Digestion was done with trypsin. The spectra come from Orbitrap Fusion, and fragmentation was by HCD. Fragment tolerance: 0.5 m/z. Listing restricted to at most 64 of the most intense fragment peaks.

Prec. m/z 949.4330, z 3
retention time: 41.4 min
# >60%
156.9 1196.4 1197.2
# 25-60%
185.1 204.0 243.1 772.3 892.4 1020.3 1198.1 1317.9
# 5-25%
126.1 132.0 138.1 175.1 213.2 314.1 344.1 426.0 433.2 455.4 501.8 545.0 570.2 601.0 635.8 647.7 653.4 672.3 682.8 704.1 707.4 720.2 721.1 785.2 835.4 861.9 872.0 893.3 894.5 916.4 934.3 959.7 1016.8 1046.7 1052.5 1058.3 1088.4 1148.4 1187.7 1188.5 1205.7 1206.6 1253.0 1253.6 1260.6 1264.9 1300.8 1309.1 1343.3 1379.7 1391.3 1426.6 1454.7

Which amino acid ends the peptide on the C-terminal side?
That is arginine (R).

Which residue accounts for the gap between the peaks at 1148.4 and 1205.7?
The spacing of 57.3 matches glycine (G), whose residue mass is 57.0.

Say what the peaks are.
m/z 175.1: y1 +R
m/z 433.2: y3 +EE
m/z 720.2: y6 +SSL
m/z 835.4: y7 +D
m/z 892.4: y8 +G
m/z 1020.3: y9 +Q
m/z 1148.4: y10 +Q
m/z 1205.7: y11 +G
m/z 1196.4: y22(2+)
m/z 1260.6: y23(2+) +Q
m/z 1317.9: y24(2+) +N
m/z 213.2: b2 +VL
m/z 455.4: b4 +NQ
m/z 707.4: b13(2+)
m/z 772.3: b14(2+) +E
m/z 156.9: y1-H2O
m/z 1188.5: y11-NH3
m/z 185.1: a2
m/z 721.1: y6 M+1
m/z 893.3: y8 M+1
m/z 1206.6: y11 M+1

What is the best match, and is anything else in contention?
VLNQPSEGRECEAEVGQQGDSSLEER
Match confidence: 99%